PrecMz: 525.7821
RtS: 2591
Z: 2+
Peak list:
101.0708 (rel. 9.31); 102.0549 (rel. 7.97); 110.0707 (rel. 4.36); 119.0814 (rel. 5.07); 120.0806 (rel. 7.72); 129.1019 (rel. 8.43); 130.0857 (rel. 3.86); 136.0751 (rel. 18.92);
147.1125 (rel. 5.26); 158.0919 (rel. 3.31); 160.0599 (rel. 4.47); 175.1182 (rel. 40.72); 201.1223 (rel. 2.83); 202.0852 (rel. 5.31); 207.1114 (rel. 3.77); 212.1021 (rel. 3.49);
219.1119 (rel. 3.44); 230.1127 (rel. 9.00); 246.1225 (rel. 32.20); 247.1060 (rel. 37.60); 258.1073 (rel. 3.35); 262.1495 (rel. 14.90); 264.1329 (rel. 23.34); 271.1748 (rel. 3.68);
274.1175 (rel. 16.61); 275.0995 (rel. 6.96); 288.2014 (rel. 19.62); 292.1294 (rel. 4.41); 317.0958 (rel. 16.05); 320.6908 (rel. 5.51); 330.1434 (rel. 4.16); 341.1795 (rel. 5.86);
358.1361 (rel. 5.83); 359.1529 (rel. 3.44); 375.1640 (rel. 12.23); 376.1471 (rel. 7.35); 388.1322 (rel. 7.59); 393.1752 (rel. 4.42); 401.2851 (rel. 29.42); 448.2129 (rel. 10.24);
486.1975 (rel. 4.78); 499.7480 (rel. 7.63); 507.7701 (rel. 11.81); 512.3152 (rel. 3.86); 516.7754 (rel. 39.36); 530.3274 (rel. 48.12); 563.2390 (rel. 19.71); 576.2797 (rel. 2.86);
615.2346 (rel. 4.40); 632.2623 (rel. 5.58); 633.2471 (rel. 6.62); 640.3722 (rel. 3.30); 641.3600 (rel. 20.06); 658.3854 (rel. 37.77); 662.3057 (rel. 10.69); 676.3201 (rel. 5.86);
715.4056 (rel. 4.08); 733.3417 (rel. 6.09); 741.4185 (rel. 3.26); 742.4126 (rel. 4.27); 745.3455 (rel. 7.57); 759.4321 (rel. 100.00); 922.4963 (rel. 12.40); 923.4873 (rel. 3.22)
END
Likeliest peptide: QYTQELIR
Probability correct: 99%
Competing matches: none close
PTMs: none; Chemical formula: C46H75N13O15; Precursor mass error: -0.9 ppm; Intensity explained: 66%; Bonds covered: 7 of 7; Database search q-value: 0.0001; From protein: Glutamate racemase (murI, Q9KVI7); Position in protein: 126-133; Order not fixed by the main ion series: none
Assignments: 101.0708 a1, 102.0549 imm E, 136.0751 imm Y, 158.0919 y1-NH3, 175.1182 y1, 212.1021 internal TQ-H2O, 230.1127 internal TQ, 258.1073 internal QE, 264.1329 a2, 271.1748 y2-NH3, 274.1175 b2-H2O, 275.0995 b2-NH3, 288.2014 y2, 292.1294 b2, 320.6908 y5-H2O(2+), 359.1529 internal TQE, 375.1640 b3-H2O, 376.1471 b3-NH3, 393.1752 b3, 401.2851 y3, 512.3152 y4-H2O, 516.7754 precursor-H2O(2+), 530.3274 y4, 632.2623 b5-H2O, 633.2471 b5-NH3, 640.3722 y5-H2O, 641.3600 y5-NH3, 658.3854 y5, 741.4185 y6-H2O, 742.4126 y6-NH3, 745.3455 b6-H2O, 759.4321 y6, 922.4963 y7

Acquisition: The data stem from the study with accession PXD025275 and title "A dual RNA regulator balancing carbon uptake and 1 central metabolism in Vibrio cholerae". The sample was prepared from Vibrio cholerae O1 biovar El Tor str. N16961. The sample: material: cell lysate immunoprecipitate; genotype: wild type with SPA-tagged vcdP over-expression plasmid; treatment: anti-FLAG pull-down; medium: LB; time: mid-log phase. The digest was prepared with trypsin. The measurements used Q Exactive Plus as the mass spectrometer and HCD for fragmentation.